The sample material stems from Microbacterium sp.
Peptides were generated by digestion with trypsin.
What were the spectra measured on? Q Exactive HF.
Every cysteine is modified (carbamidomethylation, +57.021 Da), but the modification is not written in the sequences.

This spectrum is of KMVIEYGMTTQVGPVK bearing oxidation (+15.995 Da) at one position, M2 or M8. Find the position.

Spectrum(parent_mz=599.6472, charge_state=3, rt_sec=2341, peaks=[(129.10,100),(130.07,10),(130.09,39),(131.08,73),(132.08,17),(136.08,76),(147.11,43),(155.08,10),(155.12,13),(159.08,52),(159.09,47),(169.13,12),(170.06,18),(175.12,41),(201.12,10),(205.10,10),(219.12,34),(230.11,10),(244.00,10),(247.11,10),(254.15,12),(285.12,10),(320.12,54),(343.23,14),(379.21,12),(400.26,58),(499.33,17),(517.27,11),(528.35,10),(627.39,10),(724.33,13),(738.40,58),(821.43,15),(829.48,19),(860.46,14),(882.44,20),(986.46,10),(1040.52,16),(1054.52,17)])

y10++ at 517.27 and b7 at 821.43 can be matched with the modification on M8, but not with it on M2. The residue carrying it is M8: KMVIEYGM(+15.99)TTQVGPVK.

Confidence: near certain, 98%
Matched peaks: 129.10 is y1-H2O, 136.08 is imm Y, 400.26 is y4, 147.11 is y1, 130.09 is y1-NH3, 829.48 is y8, 499.33 is y5, 821.43 is b7, 343.23 is y3, 254.15 is internal VGP, 517.27 is y10++, 627.39 is y6